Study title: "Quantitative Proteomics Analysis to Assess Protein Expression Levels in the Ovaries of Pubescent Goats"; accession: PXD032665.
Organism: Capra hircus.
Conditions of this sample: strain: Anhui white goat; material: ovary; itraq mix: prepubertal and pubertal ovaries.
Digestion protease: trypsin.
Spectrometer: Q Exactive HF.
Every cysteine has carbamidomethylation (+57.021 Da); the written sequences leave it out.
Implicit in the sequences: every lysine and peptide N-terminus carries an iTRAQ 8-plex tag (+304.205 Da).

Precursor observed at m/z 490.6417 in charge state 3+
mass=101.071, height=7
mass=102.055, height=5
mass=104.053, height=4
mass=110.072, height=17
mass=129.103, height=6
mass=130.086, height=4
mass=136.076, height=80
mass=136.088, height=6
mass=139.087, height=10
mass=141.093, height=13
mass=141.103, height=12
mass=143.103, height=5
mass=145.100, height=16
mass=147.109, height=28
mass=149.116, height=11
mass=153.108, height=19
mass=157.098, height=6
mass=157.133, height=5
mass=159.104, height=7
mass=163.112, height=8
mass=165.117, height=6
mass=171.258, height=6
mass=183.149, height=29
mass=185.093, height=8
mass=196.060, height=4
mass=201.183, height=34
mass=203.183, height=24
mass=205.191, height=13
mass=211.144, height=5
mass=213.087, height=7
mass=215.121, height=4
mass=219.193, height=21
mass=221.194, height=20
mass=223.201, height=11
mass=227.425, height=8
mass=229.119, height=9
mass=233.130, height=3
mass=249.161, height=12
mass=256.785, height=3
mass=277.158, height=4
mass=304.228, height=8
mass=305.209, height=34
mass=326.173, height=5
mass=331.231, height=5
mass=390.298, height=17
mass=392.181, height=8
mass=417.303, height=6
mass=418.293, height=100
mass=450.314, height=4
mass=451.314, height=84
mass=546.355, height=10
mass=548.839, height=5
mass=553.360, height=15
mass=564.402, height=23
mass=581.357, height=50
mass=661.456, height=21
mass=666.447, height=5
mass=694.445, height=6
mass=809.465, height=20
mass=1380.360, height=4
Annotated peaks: 418.293 -> b1+ | 451.314 -> y1+ | 136.076 -> imm(Y) | 581.357 -> b2+ | 183.149 -> int. PL-CO | 564.402 -> y2+ | 661.456 -> y3+ | 809.465 -> b4+ | 390.298 -> a1+ | 553.360 -> a2+ | 229.119 -> int. ID | 392.181 -> int. YID | 185.093 -> int. DP-CO | 213.087 -> int. DP | 694.445 -> b3+ | 331.231 -> y3++ | 666.447 -> a3+ | 211.144 -> int. PL
Suggested sequence: IYIDPLK
ID confidence: high
Alternative assignments: none in contention
Elemental formula: C56[13C]14H116N14[15N]2O17; Error: -5.6 ppm; Cleavages seen: 6 of 6; Measured neutral mass: 1468.903 Da